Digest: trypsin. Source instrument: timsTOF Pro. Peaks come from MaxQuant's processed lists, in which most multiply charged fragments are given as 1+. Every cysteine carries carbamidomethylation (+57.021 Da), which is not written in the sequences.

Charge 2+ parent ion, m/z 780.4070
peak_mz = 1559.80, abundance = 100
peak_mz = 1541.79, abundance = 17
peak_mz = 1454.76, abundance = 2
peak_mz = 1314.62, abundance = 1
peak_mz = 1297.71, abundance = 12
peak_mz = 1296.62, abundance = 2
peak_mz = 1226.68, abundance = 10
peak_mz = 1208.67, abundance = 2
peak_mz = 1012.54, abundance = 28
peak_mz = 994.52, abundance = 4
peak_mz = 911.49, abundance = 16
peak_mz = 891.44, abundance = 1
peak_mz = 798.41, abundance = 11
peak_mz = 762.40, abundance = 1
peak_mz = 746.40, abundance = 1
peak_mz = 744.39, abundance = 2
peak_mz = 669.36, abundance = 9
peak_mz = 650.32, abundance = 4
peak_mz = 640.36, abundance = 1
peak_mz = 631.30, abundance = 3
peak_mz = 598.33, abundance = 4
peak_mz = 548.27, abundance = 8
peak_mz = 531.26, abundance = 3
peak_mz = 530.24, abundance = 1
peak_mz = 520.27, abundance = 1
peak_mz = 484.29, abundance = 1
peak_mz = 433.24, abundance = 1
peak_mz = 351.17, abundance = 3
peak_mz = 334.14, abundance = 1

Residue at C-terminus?
Lysine, K.

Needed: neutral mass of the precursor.
A neutral mass of 1558.799 Da follows from (m/z − 1.00728) × 2.

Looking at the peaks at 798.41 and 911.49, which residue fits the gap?
Subtraction gives 113.08, which matches the residue mass of leucine or isoleucine (L/I) (113.08).

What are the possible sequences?
DFAK[hydroxyisobutyryl]TLEANTHVK
Conf.: 90%

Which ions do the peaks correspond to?
ion	m/z
b3+	334.14
int FAK[hydroxyisobutyryl]	433.24
y4+	484.29
b4+	548.27
y5+	598.33
b5-H2O+	631.30
y11-H2O++	640.36
y6+	669.36
b6-H2O+	744.39
b6+	762.40
y7+	798.41
b7+	891.44
y8+	911.49
y9-H2O+	994.52
y9+	1012.54
y10-H2O+	1208.67
y10+	1226.68
b11-H2O+	1296.62
y11+	1297.71
b11+	1314.62
prec+	1559.80